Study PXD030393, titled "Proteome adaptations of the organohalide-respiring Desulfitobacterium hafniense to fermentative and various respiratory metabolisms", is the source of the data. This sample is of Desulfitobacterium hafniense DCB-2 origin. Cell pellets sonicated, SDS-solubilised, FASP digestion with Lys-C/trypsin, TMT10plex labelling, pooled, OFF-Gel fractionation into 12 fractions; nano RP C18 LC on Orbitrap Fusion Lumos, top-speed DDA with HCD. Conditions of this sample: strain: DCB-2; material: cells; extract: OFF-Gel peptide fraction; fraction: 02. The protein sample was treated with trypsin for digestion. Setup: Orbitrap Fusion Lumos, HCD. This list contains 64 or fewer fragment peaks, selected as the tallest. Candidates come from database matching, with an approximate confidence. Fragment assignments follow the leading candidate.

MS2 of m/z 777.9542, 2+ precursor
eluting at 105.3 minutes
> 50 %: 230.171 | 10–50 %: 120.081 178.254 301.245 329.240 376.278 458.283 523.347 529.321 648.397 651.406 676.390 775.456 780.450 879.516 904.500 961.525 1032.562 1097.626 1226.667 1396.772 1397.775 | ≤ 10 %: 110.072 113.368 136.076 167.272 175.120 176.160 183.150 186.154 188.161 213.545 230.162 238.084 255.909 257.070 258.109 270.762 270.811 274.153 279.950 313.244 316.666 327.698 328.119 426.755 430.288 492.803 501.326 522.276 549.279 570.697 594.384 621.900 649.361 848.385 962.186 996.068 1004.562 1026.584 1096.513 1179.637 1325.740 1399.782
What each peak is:
y_1	376.278
y_2	523.347
y_3	594.384
y_4	651.406
y_5	780.450
y_6	879.516
y_7	1026.584
y_8	1097.626
y_9	1226.667
b_1	329.240
b_2	458.283
b_3	529.321
b_4	676.390
b_5	775.456
b_6	904.500
b_7	961.525
b_8	1032.562
b_9	1179.637
a_1	301.245
a_2	430.288
a_3	501.326
a_4	648.397
a_8	1004.562
int. EGA	258.109
Imm-F	120.081
cleaved tag	230.171
Sequences that fit:
* (+229.16)-VQ(+0.98)AFVEGAFK(+229.16): very high, 99%
PTMs: a TMT 6/10/11-plex tag on the N-terminus, deamidation on Q2 and a TMT 6/10/11-plex tag on K10
Elemental formula: C68[13C]8H117N13[15N]2O19
Monoisotopic mass: 1553.8859 Da
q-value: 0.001
Protein match: Alkyl hydroperoxide reductase C (Dhaf_0476, B8FTZ4)
Organism: Desulfitobacterium hafniense
Measured neutral mass: 1553.894 Da
Residues whose order the peaks leave open: none